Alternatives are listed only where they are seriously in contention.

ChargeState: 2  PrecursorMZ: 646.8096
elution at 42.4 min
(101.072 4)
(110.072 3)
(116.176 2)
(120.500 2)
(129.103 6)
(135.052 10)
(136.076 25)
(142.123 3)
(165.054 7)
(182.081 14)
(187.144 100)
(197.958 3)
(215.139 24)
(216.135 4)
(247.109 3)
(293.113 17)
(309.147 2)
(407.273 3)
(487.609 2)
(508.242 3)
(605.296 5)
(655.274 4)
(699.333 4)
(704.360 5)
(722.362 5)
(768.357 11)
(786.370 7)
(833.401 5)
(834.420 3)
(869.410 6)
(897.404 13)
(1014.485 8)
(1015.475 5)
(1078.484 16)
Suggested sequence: TIYESKM(ox)IEY
Est. probability: 99%
Mods: oxidation on M7; Elemental formula: C58H89N11O20S; Monoisotopic mass: 1291.6006 Da; Error: +3.1 ppm; Bonds covered: 6 of 9; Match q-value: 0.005; Source protein: H/ACA ribonucleoprotein complex subunit DKC1 (DKC1, O60832); Species: Homo sapiens; Neutral mass: 1291.605 Da
Peak annotations: 182.081 -> y1, 699.333 -> y5, 786.370 -> y6, 1078.484 -> y8, 215.139 -> b2, 722.362 -> b6, 869.410 -> b7, 293.113 -> y2-H2O, 768.357 -> y6-H2O, 897.404 -> y7-H2O, 704.360 -> b6-H2O, 187.144 -> a2, 216.135 -> int(SK), 508.242 -> int(YESK), 136.076 -> immonium Y

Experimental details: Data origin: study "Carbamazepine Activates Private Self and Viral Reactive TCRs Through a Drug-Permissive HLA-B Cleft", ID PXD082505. organism=Homo sapiens. Experimental condition: strain: 721.221 B-lymphoblastoid cell line (monoallelic HLA); material: cells; genotype: HLA-B*15:02; treatment: no drug; extract: HLA class I-bound peptides (W6/32 immunoprecipitation, acid elution). Data were acquired on peptides that had not been treated with a protease. Fragmentation: HCD; instrument: Orbitrap Fusion.